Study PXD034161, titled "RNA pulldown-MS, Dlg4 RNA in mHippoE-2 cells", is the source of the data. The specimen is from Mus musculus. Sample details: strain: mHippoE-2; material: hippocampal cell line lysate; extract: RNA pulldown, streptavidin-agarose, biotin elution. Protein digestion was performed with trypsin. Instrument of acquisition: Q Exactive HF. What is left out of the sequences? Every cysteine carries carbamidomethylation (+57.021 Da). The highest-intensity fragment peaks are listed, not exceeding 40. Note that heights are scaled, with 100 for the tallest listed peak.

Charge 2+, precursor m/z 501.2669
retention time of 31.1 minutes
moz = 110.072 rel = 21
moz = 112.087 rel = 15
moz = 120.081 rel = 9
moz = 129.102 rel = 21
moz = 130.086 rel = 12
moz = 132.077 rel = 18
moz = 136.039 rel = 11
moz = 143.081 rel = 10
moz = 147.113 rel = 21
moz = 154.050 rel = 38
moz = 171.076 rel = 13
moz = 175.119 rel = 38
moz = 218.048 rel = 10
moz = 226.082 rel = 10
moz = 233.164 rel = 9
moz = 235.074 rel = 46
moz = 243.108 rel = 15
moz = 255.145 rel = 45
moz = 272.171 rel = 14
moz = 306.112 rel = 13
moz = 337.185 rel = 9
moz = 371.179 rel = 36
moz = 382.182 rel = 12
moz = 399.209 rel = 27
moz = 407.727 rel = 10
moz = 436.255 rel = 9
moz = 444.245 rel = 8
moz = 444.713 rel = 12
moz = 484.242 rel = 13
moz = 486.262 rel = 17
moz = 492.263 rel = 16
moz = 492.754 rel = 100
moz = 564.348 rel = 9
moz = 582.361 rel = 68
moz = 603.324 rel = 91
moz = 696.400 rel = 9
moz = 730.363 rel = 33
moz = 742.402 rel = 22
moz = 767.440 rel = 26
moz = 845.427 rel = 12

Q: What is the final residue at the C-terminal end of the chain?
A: It is arginine (R).

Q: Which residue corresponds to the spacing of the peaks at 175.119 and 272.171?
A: Taking the difference yields 97.052, in agreement with proline (P), residue mass 97.053.

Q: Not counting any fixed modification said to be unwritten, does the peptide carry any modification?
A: None.

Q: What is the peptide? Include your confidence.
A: NQRPFSPR
Posterior probability: 99%

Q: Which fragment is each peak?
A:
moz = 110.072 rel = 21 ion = n/a
moz = 112.087 rel = 15 ion = imm. R-NH3
moz = 120.081 rel = 9 ion = imm. F
moz = 129.102 rel = 21 ion = n/a
moz = 130.086 rel = 12 ion = n/a
moz = 132.077 rel = 18 ion = n/a
moz = 136.039 rel = 11 ion = n/a
moz = 143.081 rel = 10 ion = n/a
moz = 147.113 rel = 21 ion = n/a
moz = 154.050 rel = 38 ion = n/a
moz = 171.076 rel = 13 ion = n/a
moz = 175.119 rel = 38 ion = y1+
moz = 218.048 rel = 10 ion = n/a
moz = 226.082 rel = 10 ion = b2-NH3+
moz = 233.164 rel = 9 ion = n/a
moz = 235.074 rel = 46 ion = n/a
moz = 243.108 rel = 15 ion = b2+
moz = 255.145 rel = 45 ion = y2-NH3+
moz = 272.171 rel = 14 ion = y2+
moz = 306.112 rel = 13 ion = n/a
moz = 337.185 rel = 9 ion = n/a
moz = 371.179 rel = 36 ion = n/a
moz = 382.182 rel = 12 ion = b3-NH3+
moz = 399.209 rel = 27 ion = b3+
moz = 407.727 rel = 10 ion = n/a
moz = 436.255 rel = 9 ion = n/a
moz = 444.245 rel = 8 ion = y7++
moz = 444.713 rel = 12 ion = n/a
moz = 484.242 rel = 13 ion = n/a
moz = 486.262 rel = 17 ion = n/a
moz = 492.263 rel = 16 ion = precursor-H2O++
moz = 492.754 rel = 100 ion = precursor-NH3++
moz = 564.348 rel = 9 ion = n/a
moz = 582.361 rel = 68 ion = n/a
moz = 603.324 rel = 91 ion = y5+
moz = 696.400 rel = 9 ion = n/a
moz = 730.363 rel = 33 ion = b6+
moz = 742.402 rel = 22 ion = y6-NH3+
moz = 767.440 rel = 26 ion = n/a
moz = 845.427 rel = 12 ion = n/a
Likely also present: SM[+15.9949]ANPPAAVK (2+), giving y1+ 147.113, b2+ 235.074, b3+ 306.112, y6+ 582.361, y7+ 696.400, y8+ 767.440